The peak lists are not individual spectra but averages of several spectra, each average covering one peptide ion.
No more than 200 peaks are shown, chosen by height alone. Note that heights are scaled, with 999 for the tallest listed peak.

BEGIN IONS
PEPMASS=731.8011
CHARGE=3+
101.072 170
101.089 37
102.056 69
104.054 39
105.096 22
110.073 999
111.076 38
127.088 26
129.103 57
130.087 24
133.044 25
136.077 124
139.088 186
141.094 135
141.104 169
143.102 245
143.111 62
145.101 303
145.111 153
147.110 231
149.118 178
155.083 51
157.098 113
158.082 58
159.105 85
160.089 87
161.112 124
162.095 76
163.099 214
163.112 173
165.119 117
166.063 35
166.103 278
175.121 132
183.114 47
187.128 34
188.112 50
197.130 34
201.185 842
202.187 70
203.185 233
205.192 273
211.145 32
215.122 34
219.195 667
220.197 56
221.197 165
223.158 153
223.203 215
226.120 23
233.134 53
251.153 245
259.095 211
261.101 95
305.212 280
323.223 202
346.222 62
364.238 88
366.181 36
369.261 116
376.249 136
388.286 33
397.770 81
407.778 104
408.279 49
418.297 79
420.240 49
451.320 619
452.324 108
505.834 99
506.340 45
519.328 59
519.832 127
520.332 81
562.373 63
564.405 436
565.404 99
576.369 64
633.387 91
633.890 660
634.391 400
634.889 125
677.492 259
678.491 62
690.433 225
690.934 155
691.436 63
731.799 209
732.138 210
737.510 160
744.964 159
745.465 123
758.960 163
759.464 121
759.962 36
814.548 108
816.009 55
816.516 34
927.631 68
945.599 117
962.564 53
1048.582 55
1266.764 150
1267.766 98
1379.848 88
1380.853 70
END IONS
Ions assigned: 451.320: y(1), 564.405: y(2), 677.492: y(3), 814.548: y(4), 407.778: y(4)++, 927.631: y(5), 737.510: b(1), 369.261: b(1)++, 397.770: b(2)++, 519.832: b(4)++, 576.369: b(5)++, 1266.764: b(6), 633.890: b(6)++, 1379.848: b(7), 690.433: b(7)++, 758.960: b(8)++, 731.799: precursor+++, 364.238: internal-LHL, 366.181: internal-DLH, 110.073: imm. H, 305.212: whole tag, 111.076: imm. H isotope, 408.279: y(4)++ isotope, 452.324: y(1) isotope, 520.332: b(4)++ isotope, 565.404: y(2) isotope, 634.391: b(6)++ isotope, 634.889: b(6)++ 2nd isotope, 678.491: y(3) isotope, 690.934: b(7)++ isotope, 691.436: b(7)++ 2nd isotope, 732.138: precursor+++ isotope, 759.464: b(8)++ isotope, 759.962: b(8)++ 2nd isotope, 1267.766: b(6) isotope, 1380.853: b(7) isotope
Interpretation: [+304.2054]-K[+304.2054]GPFIDLHLLK[+304.2054] [99%]
Modified residues: an iTRAQ 8-plex tag on the N-terminus, an iTRAQ 8-plex tag on K1 and an iTRAQ 8-plex tag on K11; Theoretical neutral mass: 2192.3813 Da; Intensity explained: 43%; Bond coverage: 9 of 10; Protein match: Small ribosomal subunit protein uS19 (rpsS, P0A7U3); Protein positions: 7-17; Taxon: Escherichia coli

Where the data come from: This one is from Escherichia coli. The experiment used HCD for fragmentation.